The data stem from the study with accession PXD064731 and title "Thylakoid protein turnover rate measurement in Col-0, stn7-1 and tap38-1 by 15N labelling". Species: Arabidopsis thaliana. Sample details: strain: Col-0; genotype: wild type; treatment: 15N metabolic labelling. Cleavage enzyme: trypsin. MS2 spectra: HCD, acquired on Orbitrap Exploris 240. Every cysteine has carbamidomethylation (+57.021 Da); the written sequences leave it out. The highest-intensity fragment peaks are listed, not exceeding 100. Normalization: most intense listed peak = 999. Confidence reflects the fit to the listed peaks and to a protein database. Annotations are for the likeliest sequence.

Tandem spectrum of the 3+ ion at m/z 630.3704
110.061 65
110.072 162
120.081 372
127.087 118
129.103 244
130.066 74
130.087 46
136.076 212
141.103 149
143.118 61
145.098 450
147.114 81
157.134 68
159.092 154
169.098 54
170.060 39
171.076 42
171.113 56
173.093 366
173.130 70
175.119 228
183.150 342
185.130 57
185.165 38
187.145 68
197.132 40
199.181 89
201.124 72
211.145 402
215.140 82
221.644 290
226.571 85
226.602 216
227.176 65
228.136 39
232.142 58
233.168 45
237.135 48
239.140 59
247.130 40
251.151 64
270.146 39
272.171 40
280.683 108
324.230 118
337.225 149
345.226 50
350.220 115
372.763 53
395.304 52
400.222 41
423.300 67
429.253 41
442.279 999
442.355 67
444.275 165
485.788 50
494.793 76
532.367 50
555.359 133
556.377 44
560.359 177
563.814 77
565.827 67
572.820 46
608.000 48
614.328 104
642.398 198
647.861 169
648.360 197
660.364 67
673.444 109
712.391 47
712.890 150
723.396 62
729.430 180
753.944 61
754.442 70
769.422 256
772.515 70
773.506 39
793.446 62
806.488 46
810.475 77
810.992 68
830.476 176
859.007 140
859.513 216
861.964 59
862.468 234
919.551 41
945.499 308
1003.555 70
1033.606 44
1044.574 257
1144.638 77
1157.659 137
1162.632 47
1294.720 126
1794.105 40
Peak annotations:
y1 +R: 175.119
y2 +G: 232.142
y3 +L: 345.226
y4 +P: 442.279
y4²⁺: 221.644
y5 +L: 555.359
y6 +S: 642.398
y7 +S: 729.430
y8 +T: 830.476
y9 +D: 945.499
y10 +V: 1044.574
y11 +L: 1157.659
y12 +H: 1294.720
y12²⁺: 647.861
y14²⁺ +IV: 753.944
y15²⁺ +L: 810.475
y16²⁺ +P: 859.007
b2 +AT: 173.093
b3 +P: 270.146
a2: 145.098
internal PLI: 324.230
internal IVH: 350.220
internal PLIV: 423.300
internal PLIVH: 560.359
internal PLIVHL: 673.444
imm(H): 110.072
y12²⁺ 13C: 648.360
y14²⁺ 13C: 754.442
y16²⁺ 13C: 859.513
Assignment: ATPLIVHLVDTSSLPLGR, near certain, 99%
Chemical formula: C85H145N23O25
Calculated monoisotopic mass: 1888.0782 Da
Mass error: +5.9 ppm
Share of listed intensity explained: 47%
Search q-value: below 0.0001
Order not fixed by the main ion series: A1-T2, I5-V6